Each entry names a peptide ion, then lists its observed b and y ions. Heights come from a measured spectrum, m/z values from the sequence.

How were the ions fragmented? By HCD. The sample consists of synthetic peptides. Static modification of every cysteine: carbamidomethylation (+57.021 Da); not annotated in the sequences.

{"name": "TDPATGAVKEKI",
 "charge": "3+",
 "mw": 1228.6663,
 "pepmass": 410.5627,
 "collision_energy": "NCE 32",
 "data": {"132.102": [24, "y1+"],"217.082": [100, "b2+"],"260.197": [40, "y2+"],"308.705": [4, "y5++"],"344.224": [5, "y6++"],"372.734": [9, "y7++"],"389.239": [17, "y3+"],"423.258": [42, "y8++"],"458.777": [41, "y9++"],"507.303": [43, "y10++"],"517.334": [60, "y4+"],"616.403": [23, "y5+"],"687.440": [13, "y6+"],"744.461": [51, "y7+"],"845.509": [78, "y8+"],"916.546": [53, "y9+"]}}

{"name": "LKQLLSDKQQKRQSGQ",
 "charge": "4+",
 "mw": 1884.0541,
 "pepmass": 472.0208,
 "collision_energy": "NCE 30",
 "data": {"147.076": [15, "y1+"],"204.098": [1, "y2+"],"242.186": [24, "b2+"],"298.710": [4, "b5++"],"352.196": [1, "y6++"],"363.204": [4, "y9+++"],"370.245": [25, "b3+"],"399.740": [1, "b7++"],"416.225": [1, "y7++"],"430.557": [7, "y11+++"],"480.254": [5, "y8++"],"483.329": [46, "b4+"],"489.632": [1, "b12+++"],"505.946": [3, "y13+++"],"532.318": [1, "b13+++"],"544.302": [25, "y9++"],"548.632": [14, "y14+++"],"561.328": [1, "b14+++"],"575.290": [6, "y5+"],"580.336": [29, "b15+++"],"591.331": [49, "y15+++"],"596.413": [4, "b5+"],"601.815": [18, "y10++"],"645.331": [100, "y11++"],"701.873": [27, "y12++"],"703.385": [5, "y6+"],"758.416": [11, "y13++"],"822.445": [6, "y14++"],"831.443": [3, "y7+"],"959.502": [2, "y8+"]}}

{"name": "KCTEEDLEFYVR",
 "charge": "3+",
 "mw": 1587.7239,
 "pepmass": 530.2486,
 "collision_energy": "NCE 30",
 "data": {"175.119": [16, "y1+"],"219.129": [4, "y3++"],"260.115": [1, "b4++"],"274.187": [17, "y2+"],"289.133": [5, "b2+"],"292.663": [11, "y4++"],"324.637": [2, "b5++"],"357.184": [1, "y5++"],"382.150": [5, "b6++"],"390.181": [3, "b3+"],"413.727": [2, "y6++"],"437.251": [47, "y3+"],"438.692": [1, "b7++"],"519.223": [9, "b4+"],"584.319": [100, "y4+"],"648.266": [10, "b5+"],"713.362": [57, "y5+"],"763.293": [77, "b6+"],"826.446": [5, "y6+"],"876.377": [25, "b7+"],"941.473": [2, "y7+"],"1005.419": [12, "b8+"],"1152.488": [2, "b9+"]}}

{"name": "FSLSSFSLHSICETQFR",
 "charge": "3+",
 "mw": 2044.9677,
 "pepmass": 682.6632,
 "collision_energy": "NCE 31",
 "data": {"175.119": [20, "y1+"],"235.108": [61, "b2+"],"322.187": [6, "y2+"],"450.246": [5, "y3+"],"522.256": [5, "b5+"],"551.294": [15, "y4+"],"589.275": [34, "y9++"],"645.817": [9, "y10++"],"680.336": [12, "y5+"],"689.333": [21, "y11++"],"762.867": [30, "y12++"],"806.383": [53, "y13++"],"840.367": [30, "y6+"],"849.899": [100, "y14++"],"906.441": [59, "y15++"],"949.957": [60, "y16++"],"953.451": [23, "y7+"],"1040.483": [55, "y8+"],"1177.542": [30, "y9+"]}}

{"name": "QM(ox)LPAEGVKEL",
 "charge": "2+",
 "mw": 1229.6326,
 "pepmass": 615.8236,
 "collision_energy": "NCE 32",
 "data": {"132.102": [10, "y1+"],"276.101": [41, "b2+"],"389.185": [13, "b3+"],"389.239": [40, "y3+"],"421.735": [39, "y8++"],"545.329": [18, "y5+"],"550.276": [10, "b10++"],"674.372": [13, "y6+"],"745.409": [18, "y7+"],"842.462": [100, "y8+"],"955.546": [22, "y9+"]}}

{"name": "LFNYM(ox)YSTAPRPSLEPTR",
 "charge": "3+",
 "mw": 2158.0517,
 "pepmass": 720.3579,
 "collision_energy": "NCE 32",
 "data": {"175.119": [10, "y1+"],"261.160": [36, "b2+"],"373.219": [29, "y3+"],"375.203": [21, "b3+"],"400.219": [1, "y7++"],"478.270": [1, "y8++"],"502.262": [1, "y4+"],"526.796": [19, "y9++"],"538.266": [3, "b4+"],"562.315": [18, "y10++"],"612.838": [20, "y11++"],"615.346": [1, "y5+"],"656.354": [56, "y12++"],"685.301": [2, "b5+"],"737.886": [100, "y13++"],"799.431": [11, "y7+"],"811.404": [48, "y14++"],"892.935": [43, "y15++"],"893.927": [22, "b15++"],"942.453": [7, "b16++"],"949.957": [67, "y16++"],"992.977": [3, "b17++"],"1023.491": [11, "y17++"]}}

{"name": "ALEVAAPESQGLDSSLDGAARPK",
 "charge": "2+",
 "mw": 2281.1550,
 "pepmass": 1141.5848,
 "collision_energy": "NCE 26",
 "data": {"185.128": [12, "b2+"],"244.166": [11, "y2+"],"314.171": [30, "b3+"],"400.267": [8, "y3+"],"413.239": [23, "b4+"],"471.304": [8, "y4+"],"484.277": [48, "b5+"],"555.314": [59, "b6+"],"599.362": [63, "y6+"],"714.389": [6, "y7+"],"751.384": [4, "y15++"],"781.409": [5, "b8+"],"864.432": [100, "y17++"],"868.441": [2, "b9+"],"899.950": [47, "y18++"],"914.505": [5, "y9+"],"935.469": [25, "y19++"],"985.003": [25, "y20++"],"996.500": [6, "b10+"],"1001.537": [37, "y10+"],"1020.006": [3, "b21++"],"1049.524": [10, "y21++"],"1053.521": [3, "b11+"],"1116.564": [11, "y11+"],"1166.605": [4, "b12+"],"1229.648": [3, "y12+"],"1281.632": [8, "b13+"],"1286.670": [25, "y13+"],"1414.729": [7, "y14+"],"1501.760": [12, "y15+"],"1683.807": [11, "b17+"],"1727.856": [90, "y17+"],"1798.893": [17, "y18+"],"1869.930": [10, "y19+"]}}

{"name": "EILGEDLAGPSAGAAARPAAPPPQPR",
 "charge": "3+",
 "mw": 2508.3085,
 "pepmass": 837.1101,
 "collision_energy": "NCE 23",
 "data": {"243.134": [15, "b2+"],"346.198": [1, "y6++"],"356.218": [5, "b3+"],"413.239": [2, "b4+"],"542.282": [5, "b5+"],"543.812": [1, "y10++"],"579.331": [1, "y11++"],"614.849": [2, "y12++"],"650.368": [1, "y13++"],"657.309": [6, "b6+"],"678.878": [5, "y14++"],"691.389": [2, "y6+"],"714.397": [2, "y15++"],"757.913": [1, "y16++"],"770.393": [8, "b7+"],"790.407": [1, "b17++"],"806.439": [33, "y17++"],"834.950": [100, "y18++"],"841.430": [9, "b8+"],"870.469": [60, "y19++"],"898.452": [4, "b9+"],"927.011": [15, "y20++"],"930.516": [1, "y9+"],"984.524": [20, "y21++"],"1049.045": [6, "y22++"],"1077.556": [18, "y23++"],"1134.098": [8, "y24++"]}}

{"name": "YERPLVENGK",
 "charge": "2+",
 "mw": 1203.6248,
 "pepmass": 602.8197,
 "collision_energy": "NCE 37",
 "data": {"147.113": [37, "y1+"],"204.134": [100, "y2+"],"293.113": [13, "b2+"],"318.177": [47, "y3+"],"447.220": [18, "y4+"],"449.214": [54, "b3+"],"456.767": [7, "y8++"],"501.256": [4, "b8++"],"529.767": [3, "b9++"],"546.288": [12, "y5+"],"659.351": [48, "b5+"],"756.425": [13, "y7+"],"758.420": [64, "b6+"],"887.462": [93, "b7+"],"1001.505": [42, "b8+"],"1058.526": [27, "b9+"]}}

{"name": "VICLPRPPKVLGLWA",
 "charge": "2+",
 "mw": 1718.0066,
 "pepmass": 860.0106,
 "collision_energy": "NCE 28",
 "data": {"213.160": [36, "b2+"],"276.134": [47, "y2+"],"373.190": [100, "b3+"],"389.218": [4, "y3+"],"442.274": [4, "y8++"],"486.274": [12, "b4+"],"559.324": [6, "y5+"],"580.852": [5, "b10++"],"617.377": [8, "y11++"],"658.392": [3, "y6+"],"665.905": [6, "b12++"],"673.919": [3, "y12++"],"722.447": [5, "b13++"],"739.428": [32, "b6+"],"753.934": [19, "y13++"],"810.476": [5, "y14++"],"815.487": [11, "b14++"],"980.593": [12, "y9+"],"1061.629": [17, "b9+"],"1160.697": [23, "b10+"],"1233.747": [43, "y11+"],"1273.781": [16, "b11+"],"1330.803": [15, "b12+"],"1346.831": [9, "y12+"],"1443.887": [19, "b13+"],"1506.861": [14, "y13+"]}}

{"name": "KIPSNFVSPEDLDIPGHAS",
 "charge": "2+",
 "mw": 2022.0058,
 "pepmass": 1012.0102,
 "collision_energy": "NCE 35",
 "data": {"242.186": [5, "b2+"],"314.146": [21, "y3+"],"371.167": [8, "y4+"],"468.220": [100, "y5+"],"581.304": [18, "y6+"],"696.331": [4, "y7+"],"809.415": [6, "y8+"],"873.483": [6, "b8+"],"1150.537": [8, "y11+"],"1237.570": [9, "y12+"],"1442.716": [4, "b13+"]}}